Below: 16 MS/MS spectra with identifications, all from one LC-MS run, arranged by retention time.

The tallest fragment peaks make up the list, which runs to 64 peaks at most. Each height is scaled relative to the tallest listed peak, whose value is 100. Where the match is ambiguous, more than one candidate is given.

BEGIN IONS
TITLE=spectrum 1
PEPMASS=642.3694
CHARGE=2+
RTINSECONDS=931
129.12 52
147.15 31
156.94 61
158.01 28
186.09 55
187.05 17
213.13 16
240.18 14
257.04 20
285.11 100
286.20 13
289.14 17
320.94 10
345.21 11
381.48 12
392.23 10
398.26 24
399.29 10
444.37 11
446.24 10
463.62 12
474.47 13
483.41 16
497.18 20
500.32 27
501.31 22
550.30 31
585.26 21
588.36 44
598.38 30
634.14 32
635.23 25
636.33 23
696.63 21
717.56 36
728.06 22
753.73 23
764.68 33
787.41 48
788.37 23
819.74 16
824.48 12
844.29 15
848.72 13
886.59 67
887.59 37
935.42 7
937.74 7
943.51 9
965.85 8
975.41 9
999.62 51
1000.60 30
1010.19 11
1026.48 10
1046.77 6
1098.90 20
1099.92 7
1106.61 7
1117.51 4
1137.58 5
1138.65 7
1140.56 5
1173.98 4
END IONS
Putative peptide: NAVIVAKSPDAAK
Confidence: 99%
Other candidates: nothing close
Monoisotopic mass: 1282.7245 Da | Precursor error: -0.2 ppm | Bonds covered: 8 of 12 | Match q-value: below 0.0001 | Neutral mass: 1282.724 Da | Order not shown by the fragments: N1-A2, A6-K7, P9-D10
Interpreted peaks:
y1-H2O	129.12
y1	147.15
b2	186.09
b3	285.11
y3	289.14
b8^2+	392.23
b4	398.26
y10^2+	500.32
y5	501.31
y11^2+ or b6-H2O	550.30
y6	588.36
y8	787.41
y8 isotope	788.37
y9	886.59
y9 isotope	887.59
y10	999.62
y10 isotope	1000.60
b12	1137.58

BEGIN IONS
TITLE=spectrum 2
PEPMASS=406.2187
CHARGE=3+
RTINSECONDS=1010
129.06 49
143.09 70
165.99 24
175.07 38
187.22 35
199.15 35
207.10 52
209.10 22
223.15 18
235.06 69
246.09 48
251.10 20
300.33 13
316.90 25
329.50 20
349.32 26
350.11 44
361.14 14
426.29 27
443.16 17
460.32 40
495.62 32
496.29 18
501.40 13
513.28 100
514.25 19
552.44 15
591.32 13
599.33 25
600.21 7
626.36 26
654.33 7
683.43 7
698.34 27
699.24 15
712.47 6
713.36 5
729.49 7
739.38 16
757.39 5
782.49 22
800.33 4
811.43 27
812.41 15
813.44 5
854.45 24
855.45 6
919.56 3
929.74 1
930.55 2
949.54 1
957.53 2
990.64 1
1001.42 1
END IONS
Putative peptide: KSFDLISHNR
Confidence: 99%
Other candidates: nothing close
Monoisotopic mass: 1215.6360 Da | Precursor error: -1.4 ppm | Bonds covered: 7 of 9 | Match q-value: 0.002 | Neutral mass: 1215.634 Da | Order not shown by the fragments: K1-S2, H8-N9
Interpreted peaks:
y1	175.07
b2-NH3	199.15
y3	426.29
b4-H2O	460.32
y4-NH3	496.29
y8^2+	501.40
y4	513.28
y4 isotope	514.25
b5	591.32
y5	626.36
y6	739.38
y7	854.45
y7 isotope	855.45

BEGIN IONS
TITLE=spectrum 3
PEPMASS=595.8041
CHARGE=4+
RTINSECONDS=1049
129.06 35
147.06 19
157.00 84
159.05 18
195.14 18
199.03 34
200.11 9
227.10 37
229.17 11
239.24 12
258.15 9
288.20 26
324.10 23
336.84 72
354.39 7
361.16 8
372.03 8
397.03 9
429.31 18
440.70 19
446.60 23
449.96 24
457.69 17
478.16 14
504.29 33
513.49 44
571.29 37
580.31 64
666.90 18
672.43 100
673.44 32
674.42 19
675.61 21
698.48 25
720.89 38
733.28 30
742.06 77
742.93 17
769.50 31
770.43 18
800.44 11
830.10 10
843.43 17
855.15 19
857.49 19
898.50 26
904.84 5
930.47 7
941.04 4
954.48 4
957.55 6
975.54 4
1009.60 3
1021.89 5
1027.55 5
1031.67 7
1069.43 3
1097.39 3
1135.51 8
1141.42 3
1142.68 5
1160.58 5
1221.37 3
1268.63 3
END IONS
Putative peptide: KTSNSVEKTPSPPEPEPAGTAQK
Confidence: 90%
Other candidates: nothing close
Monoisotopic mass: 2379.1918 Da | Precursor error: -1.9 ppm | Bonds covered: 8 of 22 | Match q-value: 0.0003 | Neutral mass: 2379.187 Da | Order not shown by the fragments: K1-S3, N4-S11, P15-E16, G19-Q22
Interpreted peaks:
y1-H2O	129.06
y1	147.06
b3^2+	159.05
y2-NH3	258.15
y6^2+	288.20
y7^2+	336.84
y4-H2O	429.31
y9^2+	449.96
y5	504.29
b11-H2O^2+	571.29
b11^2+	580.31
y7	672.43
y7 isotope	673.44
b14^2+	742.06
b16^2+	855.15
b8-NH3	857.49
y9	898.50
b9-H2O	957.55
y10	1027.55
b11-NH3	1142.68

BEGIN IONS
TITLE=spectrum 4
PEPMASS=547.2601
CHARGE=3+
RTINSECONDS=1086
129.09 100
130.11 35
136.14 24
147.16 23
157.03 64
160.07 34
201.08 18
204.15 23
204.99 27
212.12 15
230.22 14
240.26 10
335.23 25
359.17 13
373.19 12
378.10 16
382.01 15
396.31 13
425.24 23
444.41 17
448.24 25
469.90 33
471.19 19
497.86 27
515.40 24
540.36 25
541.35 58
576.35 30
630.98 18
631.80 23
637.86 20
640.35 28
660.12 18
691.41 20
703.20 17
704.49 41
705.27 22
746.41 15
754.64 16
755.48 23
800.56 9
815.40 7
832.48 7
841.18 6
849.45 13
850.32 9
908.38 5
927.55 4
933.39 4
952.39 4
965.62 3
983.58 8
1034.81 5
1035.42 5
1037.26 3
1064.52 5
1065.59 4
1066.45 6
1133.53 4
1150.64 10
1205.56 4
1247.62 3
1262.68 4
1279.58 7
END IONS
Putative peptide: MTKEDGESADKLMGK
Confidence: 99%
Other candidates: nothing close
Monoisotopic mass: 1638.7593 Da | Precursor error: -0.5 ppm | Bonds covered: 12 of 14 | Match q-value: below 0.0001 | Neutral mass: 1638.758 Da | Order not shown by the fragments: M1-T2, G6-E7
Interpreted peaks:
y1-H2O	129.09
y1	147.16
y2	204.15
y3	335.23
y7-NH3^2+ or y7-H2O^2+	373.19
y7^2+	382.01
b7^2+	396.31
y8^2+	425.24
y4	448.24
y13^3+	469.90
precursor-H2O^3+	541.35
y5	576.35
y12^2+	640.35
y6	691.41
y13^2+	704.49
y8-NH3	832.48
y8	849.45
y8 isotope	850.32
y10	1035.42
b10	1064.52
b10 isotope	1065.59
y11-NH3	1133.53
y11	1150.64
y12	1279.58

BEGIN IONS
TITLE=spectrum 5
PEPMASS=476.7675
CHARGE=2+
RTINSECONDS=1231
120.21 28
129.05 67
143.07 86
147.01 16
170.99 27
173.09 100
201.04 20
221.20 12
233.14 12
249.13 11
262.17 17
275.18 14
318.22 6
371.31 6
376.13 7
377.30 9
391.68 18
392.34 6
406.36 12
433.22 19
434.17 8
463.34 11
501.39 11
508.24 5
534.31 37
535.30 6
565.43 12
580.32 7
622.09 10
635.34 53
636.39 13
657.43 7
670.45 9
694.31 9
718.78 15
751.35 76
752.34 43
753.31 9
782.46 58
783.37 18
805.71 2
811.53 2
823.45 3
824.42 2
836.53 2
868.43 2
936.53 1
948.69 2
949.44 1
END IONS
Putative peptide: GLFTAGMKK
Confidence: 99%
Other candidates: nothing close
Monoisotopic mass: 951.5212 Da | Precursor error: -0.8 ppm | Bonds covered: 7 of 8 | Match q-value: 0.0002 | Neutral mass: 951.520 Da | Order not shown by the fragments: G1-L2
Interpreted peaks:
Imm-F	120.21
y1-H2O	129.05
a2	143.07
y1	147.01
b2	170.99
y2	275.18
b3	318.22
y7^2+	391.68
y3	406.36
y4	463.34
y5	534.31
y5 isotope	535.30
y6	635.34
y6 isotope	636.39
y7	782.46
y7 isotope	783.37

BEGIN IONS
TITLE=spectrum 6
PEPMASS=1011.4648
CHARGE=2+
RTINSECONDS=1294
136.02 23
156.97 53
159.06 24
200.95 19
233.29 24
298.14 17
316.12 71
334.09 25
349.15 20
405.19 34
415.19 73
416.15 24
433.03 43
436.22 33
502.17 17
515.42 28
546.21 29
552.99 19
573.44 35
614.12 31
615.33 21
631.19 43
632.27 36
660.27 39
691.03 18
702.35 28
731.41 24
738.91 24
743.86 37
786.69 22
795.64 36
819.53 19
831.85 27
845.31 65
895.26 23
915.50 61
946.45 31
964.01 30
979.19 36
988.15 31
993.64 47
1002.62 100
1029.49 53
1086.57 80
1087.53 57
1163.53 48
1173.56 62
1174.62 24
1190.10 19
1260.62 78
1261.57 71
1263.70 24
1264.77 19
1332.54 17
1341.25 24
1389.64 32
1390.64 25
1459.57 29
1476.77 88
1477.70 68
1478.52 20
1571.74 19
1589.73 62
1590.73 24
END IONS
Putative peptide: MTTVLSESSGPSNASHSSSR
Confidence: 99%
Other candidates: nothing close
Monoisotopic mass: 2020.9120 Da | Precursor error: +1.5 ppm | Bonds covered: 15 of 19 | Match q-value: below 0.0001 | Neutral mass: 2020.915 Da | Order not shown by the fragments: M1-T2, P11-S12, S18-R20
Interpreted peaks:
b2	233.29
b3-H2O	316.12
b3	334.09
y3	349.15
b4-H2O	415.19
b4-H2O isotope	416.15
b4	433.03
y4	436.22
y10^2+	515.42
b5	546.21
y5	573.44
y13^2+	631.19
y6	660.27
y7	731.41
y15^2+	738.91
y16^2+	795.64
y8	845.31
b10	993.64
precursor-H2O^2+	1002.62
y10	1029.49
y11	1086.57
y11 isotope	1087.53
y12	1173.56
y12 isotope	1174.62
y13	1260.62
y13 isotope	1261.57
a13	1263.70
y14	1389.64
y14 isotope	1390.64
y15-NH3	1459.57
y15	1476.77
y15 isotope	1477.70
y16-H2O	1571.74
y16	1589.73
y16 isotope	1590.73

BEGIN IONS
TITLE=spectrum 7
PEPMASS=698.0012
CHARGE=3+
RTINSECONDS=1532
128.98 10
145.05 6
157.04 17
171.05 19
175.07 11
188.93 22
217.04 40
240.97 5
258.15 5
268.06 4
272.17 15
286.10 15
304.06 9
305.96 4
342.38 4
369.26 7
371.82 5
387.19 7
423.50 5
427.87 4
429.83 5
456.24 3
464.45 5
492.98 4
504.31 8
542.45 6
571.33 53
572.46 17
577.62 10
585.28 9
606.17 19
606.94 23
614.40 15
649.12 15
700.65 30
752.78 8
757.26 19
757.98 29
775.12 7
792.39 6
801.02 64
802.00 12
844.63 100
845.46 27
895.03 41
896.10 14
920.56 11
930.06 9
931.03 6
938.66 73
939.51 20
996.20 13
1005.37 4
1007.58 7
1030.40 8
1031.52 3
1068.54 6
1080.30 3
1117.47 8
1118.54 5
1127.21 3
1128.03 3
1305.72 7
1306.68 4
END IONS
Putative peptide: TDSTSSNSTGPSGRADPVSLR
Confidence: 99%
Other candidates: nothing close
Monoisotopic mass: 2090.9829 Da | Precursor error: -0.5 ppm | Bonds covered: 10 of 20 | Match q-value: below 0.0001 | Neutral mass: 2090.982 Da | Order not shown by the fragments: S6-N7, S8-T9, P11-D16, P17-L20
Interpreted peaks:
y1-H2O	157.04
y1	175.07
b2	217.04
b3-H2O or y5^2+	286.10
b3	304.06
b4-H2O	387.19
y4-H2O	456.24
y5	571.33
y5 isotope	572.46
y11^2+	577.62
y12^2+	606.17
y14^2+	700.65
y15^2+ or y7	757.26
y16^2+	801.02
y17^2+	844.63
y18^2+	895.03
y19^2+	938.66
y20^2+	996.20

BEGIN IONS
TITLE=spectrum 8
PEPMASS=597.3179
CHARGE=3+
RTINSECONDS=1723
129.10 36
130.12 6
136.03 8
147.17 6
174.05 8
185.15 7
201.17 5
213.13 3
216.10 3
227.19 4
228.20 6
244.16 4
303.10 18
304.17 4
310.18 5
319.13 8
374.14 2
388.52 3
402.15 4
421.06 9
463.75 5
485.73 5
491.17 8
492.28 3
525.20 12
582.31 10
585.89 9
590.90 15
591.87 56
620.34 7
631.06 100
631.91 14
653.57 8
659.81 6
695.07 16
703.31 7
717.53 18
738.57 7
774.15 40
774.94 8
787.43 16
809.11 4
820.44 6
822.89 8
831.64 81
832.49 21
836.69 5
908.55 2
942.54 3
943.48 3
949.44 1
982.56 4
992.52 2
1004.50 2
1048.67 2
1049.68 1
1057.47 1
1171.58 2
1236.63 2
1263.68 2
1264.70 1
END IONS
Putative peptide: KDLQTRVESLESQTR
Confidence: 99%
Other candidates: nothing close
Monoisotopic mass: 1788.9330 Da | Precursor error: -0.6 ppm | Bonds covered: 10 of 14 | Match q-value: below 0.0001 | Neutral mass: 1788.932 Da | Order not shown by the fragments: T5-R6, S12-R15
Interpreted peaks:
a2	216.10
b2-NH3	227.19
b2	244.16
b7^2+	421.06
b8^2+	485.73
y4	491.17
y4 isotope	492.28
y9^2+	525.20
b10^2+	585.89
y5	620.34
y11^2+	653.57
y12^2+	717.53
y13^2+	774.15
y7	820.44
y14-NH3^2+ or y14-H2O^2+	822.89
y14^2+	831.64
y8	949.44
b9	1057.47

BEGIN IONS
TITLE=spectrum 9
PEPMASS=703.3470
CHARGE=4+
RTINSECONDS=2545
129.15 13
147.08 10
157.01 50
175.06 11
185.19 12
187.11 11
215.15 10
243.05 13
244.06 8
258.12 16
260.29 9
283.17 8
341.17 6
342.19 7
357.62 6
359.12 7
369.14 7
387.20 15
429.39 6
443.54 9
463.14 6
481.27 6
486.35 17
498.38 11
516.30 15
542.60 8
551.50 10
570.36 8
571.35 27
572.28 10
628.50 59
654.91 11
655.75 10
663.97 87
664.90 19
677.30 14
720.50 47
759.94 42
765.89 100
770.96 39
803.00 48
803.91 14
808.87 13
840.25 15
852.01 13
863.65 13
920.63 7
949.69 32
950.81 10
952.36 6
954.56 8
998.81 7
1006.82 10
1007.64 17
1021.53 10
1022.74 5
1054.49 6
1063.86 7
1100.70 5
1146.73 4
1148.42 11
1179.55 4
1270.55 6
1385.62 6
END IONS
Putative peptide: SGLEEPGKDGDGQTLANGLGPVGESNRR
Confidence: 90%
Other candidates: nothing close
Monoisotopic mass: 2809.3591 Da | Precursor error: -0.1 ppm | Bonds covered: 13 of 27 | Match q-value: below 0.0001 | Neutral mass: 2809.359 Da | Order not shown by the fragments: S1-L3, P6-K8, G10-D11, G12-Q13, G18-L19, G20-R27
Interpreted peaks:
y1-H2O	157.01
y1	175.06
b3	258.12
a4	359.12
b4-H2O	369.14
b4	387.20
b5-H2O	498.38
b5	516.30
y11^2+	571.35
y12^2+	628.50
y13^2+	663.97
b14-H2O^2+	677.30
y14^2+	720.50
y23-H2O^3+	759.94
y23^3+	765.89
y15^2+	770.96
y24^3+	808.87
y25^3+	852.01
y17^2+	863.65
b19^2+	920.63
y19^2+	949.69
b10-H2O	952.36
y9-NH3	954.56
y20^2+	1006.82
y23^2+	1148.42
b13	1270.55

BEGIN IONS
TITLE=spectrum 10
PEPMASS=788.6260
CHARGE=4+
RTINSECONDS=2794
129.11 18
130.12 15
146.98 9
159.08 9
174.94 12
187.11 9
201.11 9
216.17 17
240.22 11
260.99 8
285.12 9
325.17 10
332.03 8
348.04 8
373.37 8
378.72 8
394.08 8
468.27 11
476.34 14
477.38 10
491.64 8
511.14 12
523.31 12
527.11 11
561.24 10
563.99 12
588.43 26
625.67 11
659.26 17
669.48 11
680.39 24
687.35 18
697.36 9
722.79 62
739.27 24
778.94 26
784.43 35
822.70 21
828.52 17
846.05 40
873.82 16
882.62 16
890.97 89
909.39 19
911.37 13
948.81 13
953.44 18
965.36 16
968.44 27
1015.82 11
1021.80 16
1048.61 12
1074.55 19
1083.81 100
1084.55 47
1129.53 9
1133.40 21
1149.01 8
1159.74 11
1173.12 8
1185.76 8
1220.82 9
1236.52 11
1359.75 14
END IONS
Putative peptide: QGVGSEESLVPYSKPSFPSPGGHSSSGTSSSK
Confidence: 90%
Other candidates: nothing close
Monoisotopic mass: 3150.4742 Da | Precursor error: +0.2 ppm | Bonds covered: 6 of 31 | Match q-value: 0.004 | Neutral mass: 3150.475 Da | Order not shown by the fragments: Q1-E7, S8-L9, V10-K14, P15-F17, P18-S19, P20-G21, G22-K32
Interpreted peaks:
y5-H2O	491.64
y13^2+	588.43
b7-H2O	669.48
b7	687.35
y22^3+ or b14-H2O^2+	722.79
precursor-H2O^4+	784.43
y18^2+	846.05
y11	1021.80
b11 or y22^2+	1083.81
y23^2+	1133.40
y15	1359.75

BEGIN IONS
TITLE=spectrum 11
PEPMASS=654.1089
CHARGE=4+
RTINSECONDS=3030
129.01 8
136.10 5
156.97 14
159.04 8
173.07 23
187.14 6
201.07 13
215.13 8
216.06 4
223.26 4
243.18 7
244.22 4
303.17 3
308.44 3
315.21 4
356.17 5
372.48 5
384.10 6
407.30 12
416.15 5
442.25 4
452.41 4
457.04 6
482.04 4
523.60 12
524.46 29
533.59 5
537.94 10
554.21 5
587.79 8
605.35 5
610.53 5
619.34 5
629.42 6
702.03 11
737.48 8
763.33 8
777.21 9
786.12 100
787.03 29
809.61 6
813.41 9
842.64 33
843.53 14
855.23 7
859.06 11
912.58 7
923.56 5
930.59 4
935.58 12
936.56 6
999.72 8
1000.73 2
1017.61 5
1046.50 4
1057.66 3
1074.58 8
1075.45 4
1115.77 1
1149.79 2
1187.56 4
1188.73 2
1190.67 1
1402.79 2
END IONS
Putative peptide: TVTSGGIQSVLPASQLGSSVDTKRPK
Confidence: 99%
Other candidates: nothing close
Monoisotopic mass: 2612.4133 Da | Precursor error: -2.6 ppm | Bonds covered: 8 of 25 | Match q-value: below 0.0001 | Neutral mass: 2612.406 Da | Order not shown by the fragments: T1-V2, T3-L11, S14-Q15, S18-D21, T22-K26
Interpreted peaks:
y1-H2O	129.01
a2	173.07
b2	201.07
y5^2+	315.21
y15^3+	524.46
y10^2+	537.94
y5	629.42
y13^2+	702.03
y14^2+	737.48
y15-H2O^2+	777.21
y15^2+	786.12
b9-H2O	813.41
y16^2+ or b18^2+	842.64
y18^2+ or b20^2+	935.58
y9	1017.61
y10	1074.58
y10 isotope	1075.45
y11	1187.56
y11 isotope	1188.73
y13	1402.79

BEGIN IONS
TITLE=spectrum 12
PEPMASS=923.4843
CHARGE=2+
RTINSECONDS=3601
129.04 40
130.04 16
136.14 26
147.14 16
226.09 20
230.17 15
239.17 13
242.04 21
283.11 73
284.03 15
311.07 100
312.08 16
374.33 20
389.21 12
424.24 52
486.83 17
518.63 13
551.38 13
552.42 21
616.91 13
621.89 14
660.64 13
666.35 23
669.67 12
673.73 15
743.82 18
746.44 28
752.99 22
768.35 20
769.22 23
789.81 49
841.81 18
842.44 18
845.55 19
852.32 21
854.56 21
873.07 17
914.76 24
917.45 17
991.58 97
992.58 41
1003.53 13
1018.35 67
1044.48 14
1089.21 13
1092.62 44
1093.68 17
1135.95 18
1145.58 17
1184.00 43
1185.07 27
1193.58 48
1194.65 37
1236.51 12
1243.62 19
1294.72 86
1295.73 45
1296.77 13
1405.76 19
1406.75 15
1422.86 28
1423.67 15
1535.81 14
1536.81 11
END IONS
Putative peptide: YFLQTTTPLDYEKVK
Confidence: 99%
Other candidates: nothing close
Monoisotopic mass: 1844.9560 Da | Precursor error: -1.1 ppm | Bonds covered: 9 of 14 | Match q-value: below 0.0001 | Neutral mass: 1844.954 Da | Order not shown by the fragments: Y1-F2, P8-D10, Y11-E12, K13-V14
Interpreted peaks:
y1-H2O	129.04
y1	147.14
a2	283.11
b2	311.07
y3	374.33
b3	424.24
b4	552.42
y5	666.35
y13^2+	768.35
precursor-H2O^2+	914.76
y8	991.58
y8 isotope	992.58
y9	1092.62
y9 isotope	1093.68
y10	1193.58
y10 isotope	1194.65
y11	1294.72
y11 isotope	1295.73
y12-NH3	1405.76
y12-NH3 isotope	1406.75
y12	1422.86
y12 isotope	1423.67
y13	1535.81
y13 isotope	1536.81

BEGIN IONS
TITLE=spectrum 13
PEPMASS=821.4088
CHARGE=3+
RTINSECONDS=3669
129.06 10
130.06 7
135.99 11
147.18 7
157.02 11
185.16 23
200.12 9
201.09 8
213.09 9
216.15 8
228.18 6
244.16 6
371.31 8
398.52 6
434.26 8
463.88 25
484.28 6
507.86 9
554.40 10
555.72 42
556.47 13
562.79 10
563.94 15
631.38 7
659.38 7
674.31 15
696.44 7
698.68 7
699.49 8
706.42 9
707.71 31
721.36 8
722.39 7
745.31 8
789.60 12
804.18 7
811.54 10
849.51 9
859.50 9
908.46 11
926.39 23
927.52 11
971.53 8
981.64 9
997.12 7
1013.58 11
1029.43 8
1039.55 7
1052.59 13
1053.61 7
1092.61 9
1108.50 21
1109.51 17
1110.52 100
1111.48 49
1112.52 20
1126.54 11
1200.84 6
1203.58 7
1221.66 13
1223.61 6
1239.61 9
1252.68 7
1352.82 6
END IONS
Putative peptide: AGGGPGSQALAGDSLIPSPSLEESHK
Confidence: 90%
Other candidates: nothing close
Monoisotopic mass: 2461.2085 Da | Precursor error: -1.6 ppm | Bonds covered: 11 of 25 | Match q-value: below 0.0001 | Neutral mass: 2461.205 Da | Order not shown by the fragments: A1-G2, G3-S7, Q8-A11, G12-D13, P19-E23, S24-H25
Interpreted peaks:
b2	129.06
y1	147.18
y3	371.31
b11^2+	434.26
y8^2+	463.88
b7	484.28
y10^2+	555.72
b14^2+	563.94
y15-H2O^2+	789.60
b11-H2O	849.51
y8-H2O or b21-H2O^2+	908.46
y8	926.39
y8 isotope	927.52
y9	1013.58
b13	1039.55
y10-H2O	1092.61
b14-H2O	1108.50
b14-H2O isotope	1109.51
y10	1110.52
y10 isotope	1111.48
b14	1126.54
y11	1223.61
b15	1239.61
b16	1352.82

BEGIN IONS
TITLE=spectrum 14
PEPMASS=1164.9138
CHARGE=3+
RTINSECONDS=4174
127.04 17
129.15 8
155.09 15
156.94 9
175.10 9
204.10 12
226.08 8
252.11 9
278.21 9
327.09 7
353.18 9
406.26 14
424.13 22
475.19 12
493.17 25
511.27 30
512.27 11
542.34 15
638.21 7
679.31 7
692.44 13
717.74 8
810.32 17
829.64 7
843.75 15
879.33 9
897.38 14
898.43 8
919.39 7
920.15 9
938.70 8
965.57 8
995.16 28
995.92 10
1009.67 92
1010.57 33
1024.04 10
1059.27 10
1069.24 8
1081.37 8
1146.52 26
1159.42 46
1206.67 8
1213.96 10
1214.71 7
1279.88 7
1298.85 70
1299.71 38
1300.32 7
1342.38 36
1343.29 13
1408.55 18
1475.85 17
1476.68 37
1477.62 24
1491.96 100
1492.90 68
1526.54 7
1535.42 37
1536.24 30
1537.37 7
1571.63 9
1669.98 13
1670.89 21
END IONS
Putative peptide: GPPTASPAMSPATPLVPGATSKPGPAPYAMPEYQR
Confidence: 90%
Other candidates: nothing close
Monoisotopic mass: 3491.7217 Da | Precursor error: -0.6 ppm | Bonds covered: 14 of 34 | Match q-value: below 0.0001 | Neutral mass: 3491.720 Da | Order not shown by the fragments: G1-P2, P7-A8, P11-L15, P17-K22, P23-Y28, A29-M30, P31-Q34
Interpreted peaks:
a2	127.04
b2	155.09
y1	175.10
b3	252.11
b4	353.18
b5	424.13
b6-H2O	493.17
b6	511.27
b6 isotope	512.27
b8	679.31
y5	692.44
b9 or y23^3+	810.32
b10-H2O	879.33
b10	897.38
b10 isotope	898.43
y29^3+	995.16
y19^2+	1009.67
y30^3+	1024.04
y20^2+	1059.27
y32^3+	1081.37
y25^2+	1298.85
b28^2+	1300.32
y26^2+	1342.38
b16	1475.85
y13	1476.68
y13 isotope	1477.62
y29^2+	1491.96
y30^2+	1535.42
y33^2+	1669.98

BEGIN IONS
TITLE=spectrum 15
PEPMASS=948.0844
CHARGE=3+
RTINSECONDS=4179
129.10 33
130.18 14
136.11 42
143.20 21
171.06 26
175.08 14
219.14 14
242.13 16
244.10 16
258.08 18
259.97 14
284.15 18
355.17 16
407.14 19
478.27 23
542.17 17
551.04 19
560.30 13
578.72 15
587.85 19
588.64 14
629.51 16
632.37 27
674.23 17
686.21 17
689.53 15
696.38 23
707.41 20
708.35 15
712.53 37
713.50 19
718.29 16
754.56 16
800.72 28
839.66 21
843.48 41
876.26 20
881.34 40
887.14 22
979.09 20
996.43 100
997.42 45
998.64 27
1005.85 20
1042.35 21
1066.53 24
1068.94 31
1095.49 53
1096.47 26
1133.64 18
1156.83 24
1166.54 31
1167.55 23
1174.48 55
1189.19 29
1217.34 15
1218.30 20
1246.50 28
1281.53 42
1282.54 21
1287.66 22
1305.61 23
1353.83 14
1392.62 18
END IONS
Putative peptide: AVIKNADMSEDMQQDAVDCATQAMEK
Confidence: 99%
Other candidates: nothing close
Monoisotopic mass: 2841.2289 Da | Precursor error: +0.9 ppm | Bonds covered: 14 of 25 | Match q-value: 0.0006 | Neutral mass: 2841.231 Da | Order not shown by the fragments: A1-V2, K4-D7, S9-D11, C19-A20, T21-Q22, M24-K26
Interpreted peaks:
y1-H2O	129.10
b2	171.06
b3	284.15
y3	407.14
y4	478.27
b11^2+	587.85
y13-H2O^2+	696.38
y6	707.41
b7	712.53
b7 isotope	713.50
b8	843.48
y8	881.34
y9	996.43
y9 isotope	997.42
b20^2+	1068.94
y10	1095.49
y10 isotope	1096.47
y11	1166.54
y11 isotope	1167.55
b11	1174.48
y12	1281.53
y12 isotope	1282.54
b12-H2O	1287.66
b12	1305.61
y13-NH3	1392.62

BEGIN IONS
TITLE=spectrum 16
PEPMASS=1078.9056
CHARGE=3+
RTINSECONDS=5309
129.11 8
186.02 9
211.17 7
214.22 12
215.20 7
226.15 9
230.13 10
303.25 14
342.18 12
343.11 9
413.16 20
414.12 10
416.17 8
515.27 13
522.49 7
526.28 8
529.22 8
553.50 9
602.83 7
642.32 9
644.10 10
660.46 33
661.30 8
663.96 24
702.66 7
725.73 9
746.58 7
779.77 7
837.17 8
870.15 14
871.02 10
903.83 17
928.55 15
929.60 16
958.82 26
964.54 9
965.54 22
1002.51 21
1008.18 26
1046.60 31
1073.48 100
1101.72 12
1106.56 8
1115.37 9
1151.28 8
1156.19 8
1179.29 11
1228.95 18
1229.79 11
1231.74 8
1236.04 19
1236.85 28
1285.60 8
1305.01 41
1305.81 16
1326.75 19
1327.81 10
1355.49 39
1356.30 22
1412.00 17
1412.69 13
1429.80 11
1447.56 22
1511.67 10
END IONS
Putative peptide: NVQALTHNQVVDMLIECPKGSEVTLLVQR
Confidence: 99%
Other candidates: nothing close
Monoisotopic mass: 3233.6901 Da | Precursor error: +1.5 ppm | Bonds covered: 17 of 28 | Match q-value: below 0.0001 | Neutral mass: 3233.695 Da | Order not shown by the fragments: N1-V2, M13-I15, P18-K19, G20-L25, L26-V27, Q28-R29
Interpreted peaks:
a2	186.02
b2	214.22
y2	303.25
b3	342.18
b4	413.16
y4	515.27
b5	526.28
b10^2+	553.50
b11^2+	602.83
b12^2+	660.46
y12^2+	663.96
b7-H2O	746.58
y14^2+	779.77
y23^3+ or b24^3+	870.15
b16^2+ or y24^3+	903.83
y17^2+	958.82
y26^3+	965.54
y27^3+	1008.18
y10	1101.72
y20^2+	1115.37
y21^2+	1179.29
y22^2+	1236.04
y23^2+	1305.01
y12	1326.75
y12 isotope	1327.81
y24^2+	1355.49
y25^2+	1412.00
y13-NH3	1412.69
y13	1429.80
y26^2+	1447.56
y27^2+	1511.67

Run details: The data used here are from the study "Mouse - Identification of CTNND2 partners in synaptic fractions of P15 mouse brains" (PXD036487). Sample origin: Mus musculus. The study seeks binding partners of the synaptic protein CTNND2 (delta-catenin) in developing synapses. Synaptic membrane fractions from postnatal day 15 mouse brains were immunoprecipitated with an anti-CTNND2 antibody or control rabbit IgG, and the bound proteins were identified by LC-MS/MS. Sample details: strain: Swiss; material: brain synaptic membrane fraction; time: postnatal day 15. The protease here was trypsin. Spectra from Orbitrap Fusion, fragmentation method HCD. Fragment tolerance: 0.5 m/z.